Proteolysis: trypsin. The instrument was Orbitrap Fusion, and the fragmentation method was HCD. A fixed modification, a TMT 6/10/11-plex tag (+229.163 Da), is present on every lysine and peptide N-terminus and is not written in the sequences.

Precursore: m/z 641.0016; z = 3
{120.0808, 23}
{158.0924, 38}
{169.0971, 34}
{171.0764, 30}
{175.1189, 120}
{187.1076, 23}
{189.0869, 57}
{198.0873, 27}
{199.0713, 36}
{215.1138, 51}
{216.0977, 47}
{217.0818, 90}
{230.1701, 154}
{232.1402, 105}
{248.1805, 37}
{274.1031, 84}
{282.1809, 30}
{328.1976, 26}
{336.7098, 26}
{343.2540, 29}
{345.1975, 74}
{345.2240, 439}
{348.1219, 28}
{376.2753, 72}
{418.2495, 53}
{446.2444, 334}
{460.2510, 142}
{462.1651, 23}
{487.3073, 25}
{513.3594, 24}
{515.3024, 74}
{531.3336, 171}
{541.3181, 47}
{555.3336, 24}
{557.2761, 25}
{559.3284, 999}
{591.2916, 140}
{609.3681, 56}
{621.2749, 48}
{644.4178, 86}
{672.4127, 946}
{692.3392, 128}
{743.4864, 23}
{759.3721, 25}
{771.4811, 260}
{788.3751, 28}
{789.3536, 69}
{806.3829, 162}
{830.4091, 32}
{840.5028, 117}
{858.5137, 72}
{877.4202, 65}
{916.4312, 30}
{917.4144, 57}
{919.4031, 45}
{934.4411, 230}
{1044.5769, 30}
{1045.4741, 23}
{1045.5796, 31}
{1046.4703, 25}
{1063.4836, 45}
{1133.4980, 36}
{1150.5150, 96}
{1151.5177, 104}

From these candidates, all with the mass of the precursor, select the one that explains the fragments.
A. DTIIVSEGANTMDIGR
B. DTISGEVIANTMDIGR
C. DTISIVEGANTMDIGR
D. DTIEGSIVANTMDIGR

The answer is A, DTIIVSEGANTMDIGR. How many b and y ions does each candidate match? 18 for A, 12 for B, 15 for C and 12 for D.

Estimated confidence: near certain
Assigned peaks:
158.0924	y(1)-NH3
169.0971	VS-H2O internal
175.1189	y(1)
187.1076	VS internal
189.0869	SE-CO internal
198.0873	NT-H2O internal
199.0713	SE-H2O internal
215.1138	y(2)-NH3
216.0977	NT internal
217.0818	SE internal
230.1701	intact tag
232.1402	y(2)
274.1031	SEG internal
328.1976	y(3)-NH3
345.1975	b(1)
345.2240	y(3)
348.1219	TMD internal
418.2495	a(2)
446.2444	b(2)
460.2510	y(4)
462.1651	NTMD internal
531.3336	a(3)
541.3181	b(3)-H2O
559.3284	b(3)
591.2916	y(5)
644.4178	a(4)
672.4127	b(4)
692.3392	y(6)
743.4864	a(5)
771.4811	b(5)
788.3751	y(7)-H2O
789.3536	y(7)-NH3
806.3829	y(7)
840.5028	b(6)-H2O
858.5137	b(6)
877.4202	y(8)
916.4312	y(9)-H2O
917.4144	y(9)-NH3
934.4411	y(9)
1044.5769	b(8)
1045.4741	y(10)-H2O
1045.5796	b(8) M+1
1046.4703	y(10)-H2O M+1
1063.4836	y(10)
1133.4980	y(11)-NH3
1150.5150	y(11)
1151.5177	y(11) M+1